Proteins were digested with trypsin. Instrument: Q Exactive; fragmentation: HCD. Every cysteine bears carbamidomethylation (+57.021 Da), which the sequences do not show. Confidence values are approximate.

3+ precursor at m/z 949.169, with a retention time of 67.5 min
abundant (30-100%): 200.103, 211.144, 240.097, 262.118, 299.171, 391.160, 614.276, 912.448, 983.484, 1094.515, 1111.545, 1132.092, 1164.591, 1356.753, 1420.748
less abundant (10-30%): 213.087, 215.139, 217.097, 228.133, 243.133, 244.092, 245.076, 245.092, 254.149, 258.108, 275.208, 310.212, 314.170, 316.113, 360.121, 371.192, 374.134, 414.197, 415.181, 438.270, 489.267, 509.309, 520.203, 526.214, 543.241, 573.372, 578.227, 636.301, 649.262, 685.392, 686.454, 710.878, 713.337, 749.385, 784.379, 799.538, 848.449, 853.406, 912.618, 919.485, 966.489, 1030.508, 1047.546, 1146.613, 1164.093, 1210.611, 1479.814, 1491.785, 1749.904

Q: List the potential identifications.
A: AQVDEAVASLIEQAPLVQAYLM(+15.99)DQVK
Probability: 90%

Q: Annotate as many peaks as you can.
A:
489.267 → y4
636.301 → y5
749.385 → y6
912.448 → y7
983.484 → y8
1111.545 → y9
1210.611 → y10
1420.748 → y12
710.878 → y12(2+)
1491.785 → y13
200.103 → b2
299.171 → b3
414.197 → b4
543.241 → b5
614.276 → b6
784.379 → b8
848.449 → y7-64
919.485 → y8-64
1047.546 → y9-64
1094.515 → y9-17
1146.613 → y10-64
1356.753 → y12-64
526.214 → b5-17
853.406 → b9-18
966.489 → b10-18
310.212 → internal PLV
316.113 → internal DEA
371.192 → internal IEQ
415.181 → internal VDEA
438.270 → internal PLVQ
509.309 → internal PLVQA

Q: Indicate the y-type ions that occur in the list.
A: y4, y5, y6, y7, y8, y9, y10, y12 and y13.